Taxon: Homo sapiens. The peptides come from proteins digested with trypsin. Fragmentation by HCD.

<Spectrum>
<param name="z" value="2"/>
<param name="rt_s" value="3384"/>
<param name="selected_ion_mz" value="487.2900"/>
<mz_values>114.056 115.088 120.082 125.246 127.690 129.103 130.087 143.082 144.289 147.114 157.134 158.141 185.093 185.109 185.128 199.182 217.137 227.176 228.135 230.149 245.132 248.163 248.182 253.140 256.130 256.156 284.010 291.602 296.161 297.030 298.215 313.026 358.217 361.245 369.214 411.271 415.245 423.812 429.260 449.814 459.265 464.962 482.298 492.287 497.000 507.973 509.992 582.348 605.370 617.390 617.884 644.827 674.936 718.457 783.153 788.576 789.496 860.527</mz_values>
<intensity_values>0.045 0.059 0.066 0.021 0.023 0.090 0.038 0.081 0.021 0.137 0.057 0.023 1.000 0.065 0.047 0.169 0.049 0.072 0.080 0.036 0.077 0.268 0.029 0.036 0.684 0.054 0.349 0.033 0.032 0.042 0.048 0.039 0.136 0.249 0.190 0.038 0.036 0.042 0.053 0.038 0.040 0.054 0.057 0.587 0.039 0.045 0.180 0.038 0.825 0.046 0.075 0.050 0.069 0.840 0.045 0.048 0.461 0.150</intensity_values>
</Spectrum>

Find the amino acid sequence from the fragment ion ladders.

A neutral mass of 972.565 Da follows from the precursor at m/z 487.2900 with charge 2+.

y ladder from the C-terminus, baseline water + proton = 19.018:
y1 147.114: +128.096 = K
y2 248.163: +101.049 = T
y3 361.245: +113.082 = L/I
y4 492.287: +131.042 = M
y5 605.370: +113.083 = L/I
y6 718.457: +113.087 = L/I
y7 789.496: +71.039 = A
y8 860.527: +71.031 = A
What remains between the final y ion and the whole peptide (MH+)? 113.05 = A with the terminal +42.01

Stepping through the b ions from the N-terminus, beginning from a proton (1.007):
b1 114.056: +113.049 = A with the terminal +42.01
b2 185.093: +71.037 = A
b3 256.130: +71.037 = A
b4 369.214: +113.084 = L/I
b5 482.298: +113.084 = L/I

The match is the peptide [+42.0106]-AAALLMLTK. Its calculated mass is 972.568 Da. The steps do not tell L from I, so the letters chosen there are not shown by the ladders.

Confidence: highly likely
Peak labels:
mz,ion
185.09,b2
718.46,y6
605.37,y5
256.13,b3
492.29,y4
789.50,y7
248.16,y2
361.25,y3
369.21,b4
199.18,internal-LL-CO
860.53,y8
147.11,y1
358.22,internal-LLM
129.10,y1-H2O
143.08,internal-AA
228.14,a3
245.13,internal-LM
227.18,internal-LL
115.09,internal-AA-CO
482.30,b5
157.13,internal-AL-CO
217.14,internal-LM-CO
298.22,internal-ALL
185.13,internal-AL
114.06,b1
459.27,internal-LMLT
130.09,y1-NH3
230.15,y2-H2O